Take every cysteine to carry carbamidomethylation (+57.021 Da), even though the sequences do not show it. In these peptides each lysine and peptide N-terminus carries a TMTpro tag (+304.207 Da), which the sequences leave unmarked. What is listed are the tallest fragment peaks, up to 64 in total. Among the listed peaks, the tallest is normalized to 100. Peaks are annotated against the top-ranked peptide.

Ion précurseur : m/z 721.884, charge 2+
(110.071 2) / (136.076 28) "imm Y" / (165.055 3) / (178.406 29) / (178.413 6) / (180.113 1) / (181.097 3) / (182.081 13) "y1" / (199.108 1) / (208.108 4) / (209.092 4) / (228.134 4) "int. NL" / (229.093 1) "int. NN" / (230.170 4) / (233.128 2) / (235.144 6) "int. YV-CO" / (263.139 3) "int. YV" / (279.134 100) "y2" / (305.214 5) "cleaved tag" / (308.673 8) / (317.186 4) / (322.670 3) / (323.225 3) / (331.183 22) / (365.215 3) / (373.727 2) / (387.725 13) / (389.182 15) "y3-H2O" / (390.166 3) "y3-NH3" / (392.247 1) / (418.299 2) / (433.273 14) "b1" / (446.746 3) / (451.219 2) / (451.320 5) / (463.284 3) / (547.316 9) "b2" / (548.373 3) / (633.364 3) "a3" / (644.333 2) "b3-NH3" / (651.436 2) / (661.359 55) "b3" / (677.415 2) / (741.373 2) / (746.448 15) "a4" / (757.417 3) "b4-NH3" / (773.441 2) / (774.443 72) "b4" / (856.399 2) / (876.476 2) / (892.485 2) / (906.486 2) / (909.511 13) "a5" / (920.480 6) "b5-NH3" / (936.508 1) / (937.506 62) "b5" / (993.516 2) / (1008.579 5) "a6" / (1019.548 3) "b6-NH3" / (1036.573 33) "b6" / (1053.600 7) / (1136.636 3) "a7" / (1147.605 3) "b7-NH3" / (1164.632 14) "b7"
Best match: QNNLYVQPY
Confidence: 99%
Other contenders: none found
Modified residues: only the fixed ones
Monoisotopic mass: 1441.7526 Da
Share of listed intensity explained: 75%
Cleavages seen: 8 of 8
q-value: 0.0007
Precursor neutral mass: 1441.753 Da
Termini: one end was not made by the enzyme
Order not shown by the fragments: none

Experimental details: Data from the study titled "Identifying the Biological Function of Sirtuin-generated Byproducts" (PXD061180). The sample was prepared from Homo sapiens. Sample conditions: strain: HCT116; material: cell lysate; extract: soluble fraction after 48-58 °C heat gradient; multiplexed treatments: water control, O-acetyl-ADP-ribose, ADP-ribose, nicotinamide, NAD, AMP (1 mM each). Protein cleavage by trypsin. Setup: Orbitrap Fusion Lumos, HCD.